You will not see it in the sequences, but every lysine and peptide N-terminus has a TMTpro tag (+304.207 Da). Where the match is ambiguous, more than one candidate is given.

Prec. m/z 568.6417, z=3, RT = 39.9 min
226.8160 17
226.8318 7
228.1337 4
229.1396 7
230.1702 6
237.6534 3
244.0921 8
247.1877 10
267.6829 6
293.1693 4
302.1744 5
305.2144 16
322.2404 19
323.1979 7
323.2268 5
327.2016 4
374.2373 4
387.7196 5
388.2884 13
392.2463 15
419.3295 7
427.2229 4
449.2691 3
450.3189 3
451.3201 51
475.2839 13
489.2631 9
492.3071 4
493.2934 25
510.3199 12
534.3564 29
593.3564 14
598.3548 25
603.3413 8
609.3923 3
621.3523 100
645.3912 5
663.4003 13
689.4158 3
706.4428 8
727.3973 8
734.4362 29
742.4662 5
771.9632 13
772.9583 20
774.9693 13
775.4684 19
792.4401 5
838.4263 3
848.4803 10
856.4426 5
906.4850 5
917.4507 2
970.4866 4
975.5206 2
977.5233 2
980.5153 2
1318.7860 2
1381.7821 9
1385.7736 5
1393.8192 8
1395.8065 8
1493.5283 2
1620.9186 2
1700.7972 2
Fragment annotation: 621.3523 (b3); 451.3201 (y1); 534.3564 (y2-CH4SO); 734.4362 (b4); 493.2934 (b2); 598.3548 (y2); 305.2144 (cleaved tag); 392.2463 (b1); 593.3564 (a3); 475.2839 (b2-H2O); 663.4003 (y3-CH4SO); 848.4803 (b5); 244.0921 (int NE); 603.3413 (b3-H2O); 727.3973 (y3); 706.4428 (a4); 792.4401 (y4-CH4SO); 906.4850 (y5-CH4SO); 856.4426 (y4); 228.1337 (int IN); 970.4866 (y5); 838.4263 (y4-H2O); 977.5233 (b6)
Call: STQINEEM[Oxidation]K
Match probability: 0.99
Chemical formula: C59[13C]14H124N14[15N]4O25S
Precursor mass error: -1.4 ppm
Intensity explained: 58%
Cleavages seen: 8 of 8
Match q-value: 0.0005
Residues whose order the peaks leave open: none

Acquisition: The sample comes from Bdellovibrio bacteriovorus HD100. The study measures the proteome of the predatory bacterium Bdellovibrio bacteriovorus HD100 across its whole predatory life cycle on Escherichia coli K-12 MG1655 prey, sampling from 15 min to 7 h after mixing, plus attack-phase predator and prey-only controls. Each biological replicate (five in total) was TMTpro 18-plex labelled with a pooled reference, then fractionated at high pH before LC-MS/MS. Digestion was done with trypsin. What were the spectra measured on? Orbitrap Fusion Lumos.